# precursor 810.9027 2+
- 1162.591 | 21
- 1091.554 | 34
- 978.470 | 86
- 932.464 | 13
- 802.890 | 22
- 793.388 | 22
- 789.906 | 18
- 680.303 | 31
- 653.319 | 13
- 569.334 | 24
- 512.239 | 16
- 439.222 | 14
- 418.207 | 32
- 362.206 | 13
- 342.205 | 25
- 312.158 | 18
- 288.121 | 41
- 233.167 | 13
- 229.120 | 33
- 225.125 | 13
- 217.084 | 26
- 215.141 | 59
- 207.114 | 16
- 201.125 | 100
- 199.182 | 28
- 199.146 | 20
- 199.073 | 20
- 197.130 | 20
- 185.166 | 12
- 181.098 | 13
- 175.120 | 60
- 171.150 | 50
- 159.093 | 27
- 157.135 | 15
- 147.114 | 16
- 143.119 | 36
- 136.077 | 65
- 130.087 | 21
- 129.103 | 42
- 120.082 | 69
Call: ELSEALGQIFDS[+27.9949]QR
Confidence in the match: probable, 85%
Modified residues: formylation on S12
Elemental formula: C69H109N19O26
Monoisotopic mass: 1619.7791 Da
Precursor mass error: +7.2 ppm
Share of listed intensity explained: 41%
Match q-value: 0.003
Protein's organism: Homo sapiens
Neutral mass: 1619.791 Da
Order taken from the database: E1-E4, G7-Q8, F10-D11, S12-Q13
Peak identities:
- 1162.591 | 21 y10
- 1091.554 | 34 y9
- 978.470 | 86 y8
- 932.464 | 13 ?
- 802.890 | 22 ?
- 793.388 | 22 y6
- 789.906 | 18 ?
- 680.303 | 31 y5
- 653.319 | 13 ?
- 569.334 | 24 ?
- 512.239 | 16 b5-H2O
- 439.222 | 14 ?
- 418.207 | 32 y3
- 362.206 | 13 ?
- 342.205 | 25 ?
- 312.158 | 18 b3-H2O
- 288.121 | 41 SEA internal
- 233.167 | 13 ?
- 229.120 | 33 ?
- 225.125 | 13 b2-H2O
- 217.084 | 26 ?
- 215.141 | 59 a2
- 207.114 | 16 ?
- 201.125 | 100 ?
- 199.182 | 28 ?
- 199.146 | 20 ?
- 199.073 | 20 ?
- 197.130 | 20 ?
- 185.166 | 12 ?
- 181.098 | 13 ?
- 175.120 | 60 y1
- 171.150 | 50 ?
- 159.093 | 27 ?
- 157.135 | 15 ?
- 147.114 | 16 ?
- 143.119 | 36 ?
- 136.077 | 65 ?
- 130.087 | 21 ?
- 129.103 | 42 ?
- 120.082 | 69 imm(F)

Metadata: The sample was taken from Homo sapiens. Recorded for this sample: strain: MDA-MB-231; material: conditioned medium (secretome); health: breast cancer; time: 48 h conditioning. The enzyme used for digestion was trypsin. Instrument for these spectra: Q Exactive HF.